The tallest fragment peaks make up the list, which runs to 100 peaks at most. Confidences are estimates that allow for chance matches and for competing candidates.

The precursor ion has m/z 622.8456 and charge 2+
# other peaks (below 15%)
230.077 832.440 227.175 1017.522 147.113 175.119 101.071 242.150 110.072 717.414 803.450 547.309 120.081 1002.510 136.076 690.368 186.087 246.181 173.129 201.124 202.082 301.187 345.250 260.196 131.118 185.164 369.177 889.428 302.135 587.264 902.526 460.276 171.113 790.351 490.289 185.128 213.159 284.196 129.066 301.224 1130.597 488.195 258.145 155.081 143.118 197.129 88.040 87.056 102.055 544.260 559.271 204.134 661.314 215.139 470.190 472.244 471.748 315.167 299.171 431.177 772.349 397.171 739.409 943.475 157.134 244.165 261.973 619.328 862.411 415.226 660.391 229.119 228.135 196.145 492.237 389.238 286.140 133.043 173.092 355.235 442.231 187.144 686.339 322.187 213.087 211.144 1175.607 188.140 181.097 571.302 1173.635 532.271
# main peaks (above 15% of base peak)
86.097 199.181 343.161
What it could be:
1. NDLVIAETELK | 90%
PTMs: none | Formula: C54H93N13O20 | Precursor mass error: +8.6 ppm | Intensity explained: 41% | Stretches of unproven order: N1-D2
Fragment assignments:
y1: 147.113
y2: 260.196
y3: 389.238
y4: 490.289
y5: 619.328
y6: 690.368
y7: 803.450
y8: 902.526
b2: 230.077
b3: 343.161
b4: 442.231
a1: 87.056
a2: 202.082
a3: 315.167
internal VIA: 284.196
internal AET: 302.135
internal AETE: 431.177
imm. L/I: 86.097
imm. D: 88.040
imm. E: 102.055

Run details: The specimen is from Canis lupus familiaris. Recorded for this sample: strain: adipose-derived mesenchymal stem cells; material: secretome (conditioned culture medium); health: healthy donor; medium: serum-free DMEM low glucose, 48 h; extract: TCA/deoxycholate protein precipitation, trypsin digest. The peptides result from digestion with trypsin. Acquired on Q Exactive Plus.